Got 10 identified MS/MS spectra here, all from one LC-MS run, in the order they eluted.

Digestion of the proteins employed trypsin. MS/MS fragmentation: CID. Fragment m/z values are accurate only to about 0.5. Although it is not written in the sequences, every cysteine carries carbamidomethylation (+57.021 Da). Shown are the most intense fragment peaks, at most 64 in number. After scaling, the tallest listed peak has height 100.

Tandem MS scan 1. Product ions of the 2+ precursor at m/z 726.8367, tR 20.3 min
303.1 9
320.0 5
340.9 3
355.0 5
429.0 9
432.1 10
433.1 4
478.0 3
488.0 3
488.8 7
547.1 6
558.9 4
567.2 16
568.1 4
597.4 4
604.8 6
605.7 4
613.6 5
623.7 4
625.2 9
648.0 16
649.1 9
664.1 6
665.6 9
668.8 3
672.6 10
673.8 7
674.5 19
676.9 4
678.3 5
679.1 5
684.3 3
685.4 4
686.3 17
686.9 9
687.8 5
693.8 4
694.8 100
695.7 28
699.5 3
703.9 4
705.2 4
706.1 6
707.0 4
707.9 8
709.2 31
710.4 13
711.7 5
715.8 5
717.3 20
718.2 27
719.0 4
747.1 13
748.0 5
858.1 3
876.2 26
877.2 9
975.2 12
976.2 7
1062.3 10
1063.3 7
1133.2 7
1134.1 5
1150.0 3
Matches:
#1 M(+15.99)GDASVEVTDEKR | 0.99
Precursor mass error: +1.8 ppm | Share of listed intensity explained: 28%
Peak identities: 303.1 [y_2], 320.0 [b_3], 432.1 [y_3], 433.1 [y_3 13C], 478.0 [b_5], 547.1 [y_4], 558.9 [b_6-H2O], 567.2 [y_10++], 648.0 [y_5], 649.1 [y_5 13C], 706.1 [b_7], 747.1 [y_6], 748.0 [y_6 13C], 858.1 [y_7-H2O], 876.2 [y_7], 877.2 [y_7 13C], 975.2 [y_8], 976.2 [y_8 13C], 1062.3 [y_9], 1063.3 [y_9 13C]

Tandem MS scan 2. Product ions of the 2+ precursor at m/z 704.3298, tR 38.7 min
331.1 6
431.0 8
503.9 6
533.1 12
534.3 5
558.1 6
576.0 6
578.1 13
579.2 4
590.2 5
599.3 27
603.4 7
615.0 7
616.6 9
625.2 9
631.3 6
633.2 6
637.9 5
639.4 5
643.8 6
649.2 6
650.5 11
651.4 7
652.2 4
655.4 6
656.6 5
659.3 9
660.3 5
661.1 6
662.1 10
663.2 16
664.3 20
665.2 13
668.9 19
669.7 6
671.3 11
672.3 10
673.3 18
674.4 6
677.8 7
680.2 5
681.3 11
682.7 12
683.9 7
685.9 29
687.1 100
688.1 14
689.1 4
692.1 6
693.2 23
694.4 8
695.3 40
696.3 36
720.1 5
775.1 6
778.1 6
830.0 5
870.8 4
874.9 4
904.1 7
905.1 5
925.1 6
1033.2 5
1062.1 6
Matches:
#1 GTSEEELEGTLDK | 0.90
Precursor mass error: +2.7 ppm | Share of listed intensity explained: 12%
Peak identities: 533.1 [y_5], 534.3 [y_5 13C], 625.2 [y_11++], 633.2 [b_6], 662.1 [y_6], 695.3 [prec-H2O++]

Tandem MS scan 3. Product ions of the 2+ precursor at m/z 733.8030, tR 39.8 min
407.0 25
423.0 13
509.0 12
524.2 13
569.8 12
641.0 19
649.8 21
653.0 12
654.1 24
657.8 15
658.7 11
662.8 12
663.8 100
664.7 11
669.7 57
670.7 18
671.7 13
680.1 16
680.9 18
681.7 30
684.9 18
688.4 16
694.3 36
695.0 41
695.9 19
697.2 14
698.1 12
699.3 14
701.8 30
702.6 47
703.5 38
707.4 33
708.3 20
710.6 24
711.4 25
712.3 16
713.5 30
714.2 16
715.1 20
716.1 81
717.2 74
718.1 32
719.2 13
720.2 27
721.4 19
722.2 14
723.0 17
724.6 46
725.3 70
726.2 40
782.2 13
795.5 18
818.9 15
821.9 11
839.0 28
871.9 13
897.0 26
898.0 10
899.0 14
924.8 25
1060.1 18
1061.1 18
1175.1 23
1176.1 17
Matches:
#1 AGYDYDEETFEK | 0.99
Precursor mass error: +2.0 ppm | Share of listed intensity explained: 19%
Peak identities: 407.0 [b_4], 423.0 [y_3], 524.2 [y_4], 569.8 [b_5], 653.0 [y_5], 669.7 [y_10++], 684.9 [b_6], 724.6 [prec-H2O++], 782.2 [y_6], 897.0 [y_7], 898.0 [y_7 13C], 1060.1 [y_8], 1175.1 [y_9], 1176.1 [y_9 13C]

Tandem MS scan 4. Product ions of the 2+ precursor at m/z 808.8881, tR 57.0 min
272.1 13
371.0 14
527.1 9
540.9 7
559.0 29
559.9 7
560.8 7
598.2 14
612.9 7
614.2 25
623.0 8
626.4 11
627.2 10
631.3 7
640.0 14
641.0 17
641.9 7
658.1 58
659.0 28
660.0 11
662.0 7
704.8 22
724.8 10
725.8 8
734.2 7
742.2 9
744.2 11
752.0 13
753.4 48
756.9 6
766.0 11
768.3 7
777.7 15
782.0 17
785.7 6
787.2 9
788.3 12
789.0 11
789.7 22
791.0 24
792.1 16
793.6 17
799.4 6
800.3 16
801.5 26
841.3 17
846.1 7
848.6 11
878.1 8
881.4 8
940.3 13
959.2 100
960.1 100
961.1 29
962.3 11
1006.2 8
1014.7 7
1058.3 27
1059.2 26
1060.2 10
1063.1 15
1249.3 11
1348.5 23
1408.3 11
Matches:
#1 NDDDVVPSLDGLTEK | 0.90
Precursor mass error: +2.4 ppm | Share of listed intensity explained: 28%
Peak identities: 540.9 [b_5-H2O], 559.0 [b_5], 559.9 [b_5 13C], 640.0 [b_6-H2O], 641.0 [b_6-NH3], 641.9 [b_6-NH3 13C], 658.1 [b_6], 659.0 [b_6 13C], 662.0 [y_6], 752.0 [y_14++], 959.2 [y_9], 1058.3 [y_10]

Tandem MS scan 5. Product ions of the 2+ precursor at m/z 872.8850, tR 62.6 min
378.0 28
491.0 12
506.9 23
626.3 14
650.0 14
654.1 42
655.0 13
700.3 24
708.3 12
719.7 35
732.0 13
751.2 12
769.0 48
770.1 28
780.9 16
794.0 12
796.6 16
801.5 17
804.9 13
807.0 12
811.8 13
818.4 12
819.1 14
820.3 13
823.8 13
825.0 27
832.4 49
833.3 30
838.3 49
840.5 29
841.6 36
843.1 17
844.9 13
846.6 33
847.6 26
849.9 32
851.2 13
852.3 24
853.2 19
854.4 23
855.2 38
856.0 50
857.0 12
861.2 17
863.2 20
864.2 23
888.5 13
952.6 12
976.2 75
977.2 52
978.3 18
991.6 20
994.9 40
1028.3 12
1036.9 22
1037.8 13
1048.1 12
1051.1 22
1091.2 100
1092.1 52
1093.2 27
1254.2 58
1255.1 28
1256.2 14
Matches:
#1 FDDLYDPM(+15.99)EDLDIK | 0.90
Precursor mass error: +0.3 ppm | Share of listed intensity explained: 35%
Peak identities: 378.0 [b_3], 491.0 [b_4], 654.1 [b_5], 655.0 [b_5 13C], 732.0 [y_6], 751.2 [b_6-H2O], 769.0 [b_6], 770.1 [b_6 13C], 861.2 [y_7-H2O], 976.2 [y_8], 977.2 [y_8 13C], 1091.2 [y_9], 1092.1 [y_9 13C], 1254.2 [y_10], 1255.1 [y_10 13C]

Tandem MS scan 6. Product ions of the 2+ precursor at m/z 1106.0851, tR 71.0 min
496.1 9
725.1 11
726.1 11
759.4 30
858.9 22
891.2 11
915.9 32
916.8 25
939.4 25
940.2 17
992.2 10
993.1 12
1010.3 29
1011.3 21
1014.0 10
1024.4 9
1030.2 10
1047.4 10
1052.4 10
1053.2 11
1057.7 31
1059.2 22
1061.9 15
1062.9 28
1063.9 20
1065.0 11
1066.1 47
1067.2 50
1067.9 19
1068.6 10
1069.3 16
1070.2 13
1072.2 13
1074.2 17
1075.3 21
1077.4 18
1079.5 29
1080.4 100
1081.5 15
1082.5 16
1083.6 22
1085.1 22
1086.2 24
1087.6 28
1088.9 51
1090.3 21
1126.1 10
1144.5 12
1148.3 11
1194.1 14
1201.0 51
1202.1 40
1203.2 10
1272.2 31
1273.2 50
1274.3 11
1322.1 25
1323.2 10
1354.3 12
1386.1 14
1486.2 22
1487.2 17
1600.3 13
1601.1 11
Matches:
#1 KGELALLTIAPEYAFGSSESK | 0.90
Precursor mass error: +3.9 ppm | Share of listed intensity explained: 23%
Peak identities: 725.1 [b_7], 939.4 [b_9], 940.2 [b_9 13C], 992.2 [b_10-H2O], 1010.3 [b_10], 1011.3 [b_10 13C], 1086.2 [y_10-H2O], 1090.3 [b_11-NH3], 1201.0 [y_11], 1202.1 [y_11 13C], 1272.2 [y_12], 1486.2 [y_14], 1487.2 [y_14 13C]

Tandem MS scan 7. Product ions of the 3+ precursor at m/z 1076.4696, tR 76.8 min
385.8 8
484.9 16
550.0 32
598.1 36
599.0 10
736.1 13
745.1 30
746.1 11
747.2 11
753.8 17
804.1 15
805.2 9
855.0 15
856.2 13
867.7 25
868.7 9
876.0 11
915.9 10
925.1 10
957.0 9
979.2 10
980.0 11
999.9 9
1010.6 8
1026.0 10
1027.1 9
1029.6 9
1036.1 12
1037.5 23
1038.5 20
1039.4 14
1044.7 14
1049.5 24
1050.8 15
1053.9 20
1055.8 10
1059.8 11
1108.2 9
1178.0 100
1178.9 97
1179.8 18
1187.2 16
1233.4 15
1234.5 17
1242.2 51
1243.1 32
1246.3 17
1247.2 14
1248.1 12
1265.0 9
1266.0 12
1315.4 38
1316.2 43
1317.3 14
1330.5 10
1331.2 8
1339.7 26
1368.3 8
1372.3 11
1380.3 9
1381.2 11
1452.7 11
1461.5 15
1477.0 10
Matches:
#1 DPTQQTAIDNFM(+15.99)VQELDGTQNEWGWCK | 0.90
Precursor mass error: -3.2 ppm | Share of listed intensity explained: 18%
Peak identities: 550.0 [y_4], 876.0 [y_14++], 1010.6 [b_18++], 1178.0 [y_19-H2O++], 1187.2 [y_19++], 1339.7 [b_23++], 1368.3 [b_24++], 1461.5 [b_25++]

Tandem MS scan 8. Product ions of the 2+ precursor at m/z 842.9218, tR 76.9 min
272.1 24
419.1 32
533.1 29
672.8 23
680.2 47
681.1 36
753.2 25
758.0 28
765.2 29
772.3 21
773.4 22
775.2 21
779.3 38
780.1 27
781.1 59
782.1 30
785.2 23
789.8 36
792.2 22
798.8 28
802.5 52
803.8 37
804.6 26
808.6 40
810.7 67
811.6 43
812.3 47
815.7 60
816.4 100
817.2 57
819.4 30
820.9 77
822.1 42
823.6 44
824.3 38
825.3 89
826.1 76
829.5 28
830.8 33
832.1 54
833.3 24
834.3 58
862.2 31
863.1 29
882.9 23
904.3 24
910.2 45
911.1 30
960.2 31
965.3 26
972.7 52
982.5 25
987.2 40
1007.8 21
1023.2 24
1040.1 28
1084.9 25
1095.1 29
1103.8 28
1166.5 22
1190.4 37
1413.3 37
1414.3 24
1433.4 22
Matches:
#1 LNAYEALETFNFPR | 0.90
Precursor mass error: +2.0 ppm | Share of listed intensity explained: 21%
Peak identities: 272.1 [y_2], 419.1 [y_3], 533.1 [y_4], 680.2 [y_5], 758.0 [b_7-NH3], 775.2 [b_7], 781.1 [y_6], 782.1 [y_6 13C], 904.3 [b_8], 910.2 [y_7], 911.1 [y_7 13C], 987.2 [b_9-H2O], 1023.2 [y_8], 1413.3 [b_12], 1414.3 [b_12 13C]

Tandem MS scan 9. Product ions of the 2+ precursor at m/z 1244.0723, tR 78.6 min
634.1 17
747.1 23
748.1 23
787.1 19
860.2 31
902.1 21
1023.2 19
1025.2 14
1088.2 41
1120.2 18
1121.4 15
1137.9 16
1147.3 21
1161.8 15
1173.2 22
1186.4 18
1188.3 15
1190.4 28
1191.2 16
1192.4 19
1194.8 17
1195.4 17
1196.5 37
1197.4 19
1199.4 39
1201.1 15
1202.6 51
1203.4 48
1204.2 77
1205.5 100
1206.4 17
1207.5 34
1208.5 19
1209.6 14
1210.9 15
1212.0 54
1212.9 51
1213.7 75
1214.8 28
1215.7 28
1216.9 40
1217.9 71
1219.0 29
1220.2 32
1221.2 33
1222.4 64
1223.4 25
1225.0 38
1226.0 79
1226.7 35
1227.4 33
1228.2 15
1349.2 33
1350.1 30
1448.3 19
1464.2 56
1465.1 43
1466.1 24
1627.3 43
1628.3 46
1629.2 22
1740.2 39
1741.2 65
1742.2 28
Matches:
#1 YLDELILYDNM(+15.99)WDDGNSLGPK | 0.90
Precursor mass error: -0.4 ppm | Share of listed intensity explained: 22%
Peak identities: 634.1 [b_5], 747.1 [b_6], 787.1 [y_8], 860.2 [b_7], 902.1 [y_9], 1023.2 [b_8], 1088.2 [y_10], 1120.2 [b_9-H2O], 1121.4 [b_9-H2O 13C], 1349.2 [y_12], 1350.1 [y_12 13C], 1464.2 [y_13], 1465.1 [y_13 13C], 1627.3 [y_14], 1628.3 [y_14 13C]

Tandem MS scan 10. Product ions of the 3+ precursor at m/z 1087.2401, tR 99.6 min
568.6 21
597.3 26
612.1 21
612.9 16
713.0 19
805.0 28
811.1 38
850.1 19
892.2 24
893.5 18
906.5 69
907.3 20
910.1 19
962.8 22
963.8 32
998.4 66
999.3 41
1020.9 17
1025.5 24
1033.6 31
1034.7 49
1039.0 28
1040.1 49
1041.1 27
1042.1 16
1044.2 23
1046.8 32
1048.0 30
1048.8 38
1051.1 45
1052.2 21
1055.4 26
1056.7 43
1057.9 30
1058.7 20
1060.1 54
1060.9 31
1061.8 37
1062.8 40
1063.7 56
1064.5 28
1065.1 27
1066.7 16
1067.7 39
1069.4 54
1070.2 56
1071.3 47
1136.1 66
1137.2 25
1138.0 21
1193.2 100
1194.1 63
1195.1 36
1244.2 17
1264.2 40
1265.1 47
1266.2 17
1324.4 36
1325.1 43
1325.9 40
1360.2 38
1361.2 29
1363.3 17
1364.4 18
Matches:
#1 GSIGIIAPM(+15.99)AIGFIVGANILAAGPFSGGSM(+15.99)NPAR | 0.90
Precursor mass error: +2.8 ppm | Share of listed intensity explained: 34%
Peak identities: 568.6 [y_11++], 597.3 [y_12++], 612.1 [b_7], 805.0 [y_8], 850.1 [b_18++], 892.2 [y_9], 906.5 [b_19++], 962.8 [b_20++], 998.4 [b_21++], 1033.6 [b_22++], 1062.8 [b_23++], 1136.1 [y_11], 1137.2 [y_11 13C], 1193.2 [y_12], 1194.1 [y_12 13C], 1244.2 [b_13], 1264.2 [y_13], 1324.4 [y_27++], 1360.2 [y_28++]